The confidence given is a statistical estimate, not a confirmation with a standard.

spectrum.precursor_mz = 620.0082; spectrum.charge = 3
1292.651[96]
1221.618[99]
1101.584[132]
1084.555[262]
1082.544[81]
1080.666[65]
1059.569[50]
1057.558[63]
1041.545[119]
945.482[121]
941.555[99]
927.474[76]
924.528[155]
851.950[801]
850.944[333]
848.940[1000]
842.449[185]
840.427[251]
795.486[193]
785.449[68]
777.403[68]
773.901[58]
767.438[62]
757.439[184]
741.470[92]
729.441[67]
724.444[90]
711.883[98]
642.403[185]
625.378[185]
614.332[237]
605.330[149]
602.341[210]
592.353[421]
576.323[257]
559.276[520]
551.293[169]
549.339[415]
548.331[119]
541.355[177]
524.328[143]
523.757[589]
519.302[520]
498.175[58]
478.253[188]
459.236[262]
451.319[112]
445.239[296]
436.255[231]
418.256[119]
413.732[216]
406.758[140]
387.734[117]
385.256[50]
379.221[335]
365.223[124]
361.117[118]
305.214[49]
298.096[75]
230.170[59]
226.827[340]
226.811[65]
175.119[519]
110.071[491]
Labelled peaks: 523.757 -> b6^2; 559.276 -> b7^2; 175.119 -> y1; 110.071 -> Imm-H; 549.339 -> b2; 379.221 -> b4^2; 459.236 -> b5^2; 1084.555 -> y9-NH3; 614.332 -> p-NH3^3; 436.255 -> b1; 795.486 -> y7-NH3; 642.403 -> y5; 842.449 -> b12^2; 625.378 -> y5-NH3; 757.439 -> b4; 541.355 -> y4; 551.293 -> y9^2; 924.528 -> y8-NH3; 524.328 -> y4-NH3; 406.758 -> y7^2; 1101.584 -> y9; 361.117 -> int C[+57.0215]EA; 1221.618 -> y10-NH3; 941.555 -> y8; 711.883 -> y12^2; 1292.651 -> y11-NH3; 741.470 -> y6; 724.444 -> y6-NH3; 298.096 -> int HC[+57.0215]; 729.441 -> a4; 498.175 -> int AHC[+57.0215]E; 305.214 -> intact tag
Likeliest peptide: [+304.2071]-MLAHC[+57.0215]EAVTPIRR [0.99]
Mods: a TMTpro tag on the N-terminus and carbamidomethylation on C5; Precursor mass error: -0.5 ppm; Intensity explained: 50%; Cleavages seen: 9 of 12; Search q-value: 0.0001; Neutral mass: 1857.003 Da

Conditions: The digesting enzyme was trypsin. Tandem mass spectra were obtained on Orbitrap Fusion Lumos.